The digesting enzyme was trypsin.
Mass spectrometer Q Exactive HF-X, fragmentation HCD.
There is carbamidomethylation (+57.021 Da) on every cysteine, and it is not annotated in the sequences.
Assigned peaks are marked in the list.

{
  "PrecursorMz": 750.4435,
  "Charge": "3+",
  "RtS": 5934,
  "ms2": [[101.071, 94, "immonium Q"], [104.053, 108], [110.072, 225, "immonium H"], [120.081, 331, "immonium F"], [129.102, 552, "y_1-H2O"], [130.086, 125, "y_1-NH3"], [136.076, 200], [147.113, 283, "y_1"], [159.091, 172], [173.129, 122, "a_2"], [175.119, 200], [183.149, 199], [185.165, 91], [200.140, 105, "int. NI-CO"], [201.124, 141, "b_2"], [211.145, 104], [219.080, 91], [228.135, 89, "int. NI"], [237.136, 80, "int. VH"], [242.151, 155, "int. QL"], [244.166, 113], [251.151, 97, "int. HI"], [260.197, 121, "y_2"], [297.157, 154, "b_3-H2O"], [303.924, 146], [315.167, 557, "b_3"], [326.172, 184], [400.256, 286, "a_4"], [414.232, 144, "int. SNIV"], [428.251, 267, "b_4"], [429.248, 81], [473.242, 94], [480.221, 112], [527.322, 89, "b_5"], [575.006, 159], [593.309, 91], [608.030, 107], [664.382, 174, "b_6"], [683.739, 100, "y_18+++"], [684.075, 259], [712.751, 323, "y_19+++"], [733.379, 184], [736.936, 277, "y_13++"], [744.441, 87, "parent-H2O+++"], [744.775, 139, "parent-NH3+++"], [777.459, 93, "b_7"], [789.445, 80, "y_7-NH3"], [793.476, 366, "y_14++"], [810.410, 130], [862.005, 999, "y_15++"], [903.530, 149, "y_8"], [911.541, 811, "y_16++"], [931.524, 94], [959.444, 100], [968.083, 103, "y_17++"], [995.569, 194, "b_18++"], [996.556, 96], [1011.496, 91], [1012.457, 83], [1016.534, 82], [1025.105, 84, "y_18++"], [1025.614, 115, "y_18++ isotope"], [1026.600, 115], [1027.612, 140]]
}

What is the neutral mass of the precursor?
Multiplying (m/z − 1.00728) by 3 gives a neutral mass of 2248.309 Da.

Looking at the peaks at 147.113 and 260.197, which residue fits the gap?
Here the gap is 113.084, a match for leucine or isoleucine (L/I) with its residue mass of 113.084.

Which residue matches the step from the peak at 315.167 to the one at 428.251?
Measured gap 113.084 versus residue mass 113.084: a match to leucine or isoleucine (L/I).

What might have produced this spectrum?
* ISNIVHISNLVRPFTLGQLK (prob. 99%)